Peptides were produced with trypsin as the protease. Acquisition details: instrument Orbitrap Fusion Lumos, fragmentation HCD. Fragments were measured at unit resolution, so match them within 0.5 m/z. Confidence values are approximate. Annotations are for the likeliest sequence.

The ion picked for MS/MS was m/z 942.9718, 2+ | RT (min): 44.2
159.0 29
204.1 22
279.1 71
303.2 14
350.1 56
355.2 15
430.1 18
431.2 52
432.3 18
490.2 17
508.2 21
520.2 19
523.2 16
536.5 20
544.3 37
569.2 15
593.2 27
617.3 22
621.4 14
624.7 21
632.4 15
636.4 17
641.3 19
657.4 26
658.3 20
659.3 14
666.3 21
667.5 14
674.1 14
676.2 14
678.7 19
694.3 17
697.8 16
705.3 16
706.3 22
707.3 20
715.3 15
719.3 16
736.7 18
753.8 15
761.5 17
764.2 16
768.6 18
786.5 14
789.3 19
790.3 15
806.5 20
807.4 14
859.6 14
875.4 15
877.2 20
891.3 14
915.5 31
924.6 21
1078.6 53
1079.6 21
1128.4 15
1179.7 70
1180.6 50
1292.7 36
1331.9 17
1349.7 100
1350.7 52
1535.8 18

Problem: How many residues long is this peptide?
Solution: A total of 17 residues.

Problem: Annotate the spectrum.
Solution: 204.1 -> y2 +GK, 303.2 -> y3 +V, 431.2 -> y5 +GA, 544.3 -> y6 +L, 657.4 -> y7 +L, 786.5 -> y8 +E, 915.5 -> y9 +E, 1078.6 -> y10 +Y, 1179.7 -> y11 +T, 1292.7 -> y12 +L, 1349.7 -> y13 +G, 1535.8 -> y14 +W, 768.6 -> y14^2+, 279.1 -> b2 +YD, 350.1 -> b3 +A, 593.2 -> b5 +WG, 706.3 -> b6 +L, 789.3 -> b7-18, 508.2 -> a4, 159.0 -> W immonium, 432.3 -> y5 isotope, 1079.6 -> y10 isotope, 1180.6 -> y11 isotope, 1350.7 -> y13 isotope

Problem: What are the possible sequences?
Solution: YDAWGLTYEELLGAVGK, probability 0.99

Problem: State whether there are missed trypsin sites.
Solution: Missed cleavages: none.